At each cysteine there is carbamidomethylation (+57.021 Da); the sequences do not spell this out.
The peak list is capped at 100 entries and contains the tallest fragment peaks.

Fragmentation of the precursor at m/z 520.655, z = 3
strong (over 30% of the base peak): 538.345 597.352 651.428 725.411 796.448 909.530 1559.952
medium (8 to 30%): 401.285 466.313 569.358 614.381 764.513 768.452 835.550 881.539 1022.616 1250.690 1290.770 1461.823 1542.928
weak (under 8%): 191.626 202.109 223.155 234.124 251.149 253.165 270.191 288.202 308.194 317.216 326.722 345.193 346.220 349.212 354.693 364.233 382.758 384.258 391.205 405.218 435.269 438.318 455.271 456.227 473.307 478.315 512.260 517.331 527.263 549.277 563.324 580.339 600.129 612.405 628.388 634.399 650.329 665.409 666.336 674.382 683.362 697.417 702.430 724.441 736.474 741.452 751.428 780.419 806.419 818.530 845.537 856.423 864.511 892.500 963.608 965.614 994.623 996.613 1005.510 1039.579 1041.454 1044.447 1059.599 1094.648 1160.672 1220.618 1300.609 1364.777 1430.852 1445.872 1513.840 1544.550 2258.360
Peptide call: IRPVMQALLHIIR
Reliability: secure
PTMs: none; Chemical formula: C71H126N22O15S; Theoretical neutral mass: 1558.9494 Da; Protein: Importin-7 (Ipo7, Q9EPL8); Organism: Mus musculus; Neutral mass: 1558.943 Da; Peptide ends: one end was not made by the enzyme
Interpreted peaks: 288.202 (y2) | 401.285 (y3) | 538.345 (y4) | 651.428 (y5) | 764.513 (y6) | 382.758 (y6²⁺) | 835.550 (y7) | 963.608 (y8) | 1094.648 (y9) | 1290.770 (y11) | 270.191 (b2) | 466.313 (b4) | 597.352 (b5) | 725.411 (b6) | 796.448 (b7) | 909.530 (b8) | 455.271 (b8²⁺) | 1022.616 (b9) | 580.339 (b10²⁺) | 384.258 (y3-NH3) | 634.399 (y5-NH3) | 818.530 (y7-NH3) | 253.165 (b2-NH3) | 354.693 (b6-NH3²⁺) | 892.500 (b8-NH3) | 438.318 (a4) | 569.358 (a5) | 697.417 (a6) | 768.452 (a7) | 881.539 (a8) | 994.623 (a9) | 1559.952 (precursor) | 223.155 (internal-LH-CO) | 251.149 (internal-LH) | 364.233 (internal-LLH) | 435.269 (internal-ALLH) | 456.227 (internal-PVMQ) | 527.263 (internal-PVMQA)

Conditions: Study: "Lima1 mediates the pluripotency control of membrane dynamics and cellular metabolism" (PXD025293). This one is from Mus musculus. Sample details: treatment: proximity-dependent biotinylation of Lima1 interactors; extract: anti-biotin antibody enrichment of biotinylated peptides. Digest: trypsin. The data come from timsTOF Pro. The peak lists were processed by MaxQuant, which moves fragments of known charge to their 1+ m/z.